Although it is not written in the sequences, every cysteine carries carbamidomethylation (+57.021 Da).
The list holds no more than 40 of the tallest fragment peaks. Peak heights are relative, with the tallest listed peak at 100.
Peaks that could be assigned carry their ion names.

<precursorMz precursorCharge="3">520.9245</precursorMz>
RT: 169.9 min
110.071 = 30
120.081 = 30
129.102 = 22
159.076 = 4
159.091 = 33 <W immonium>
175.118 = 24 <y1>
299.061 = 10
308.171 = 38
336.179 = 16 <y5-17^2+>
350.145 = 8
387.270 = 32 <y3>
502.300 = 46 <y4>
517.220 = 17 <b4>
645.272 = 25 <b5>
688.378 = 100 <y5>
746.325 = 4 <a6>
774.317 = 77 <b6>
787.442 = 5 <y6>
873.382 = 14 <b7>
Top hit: NRDMQEVWDLVR
Chance of being right: 99%
Also possible: nothing close
Modified residues: none | Molecular formula: C66H105N21O21S | Mass error: +0.1 ppm | Intensity explained: 73% | Protein: L,D-TPase catalytic domain-containing protein (PP_1451, Q88MW7) | Position in protein: 164-175

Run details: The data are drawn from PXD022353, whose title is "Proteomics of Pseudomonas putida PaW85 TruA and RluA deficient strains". The origin of the sample is Pseudomonas putida KT2440. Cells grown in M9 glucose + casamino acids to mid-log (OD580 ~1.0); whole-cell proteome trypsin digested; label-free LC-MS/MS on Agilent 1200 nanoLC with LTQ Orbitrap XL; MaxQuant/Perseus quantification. Protein digestion was performed with trypsin. Measurements were performed with LTQ Orbitrap XL as the instrument.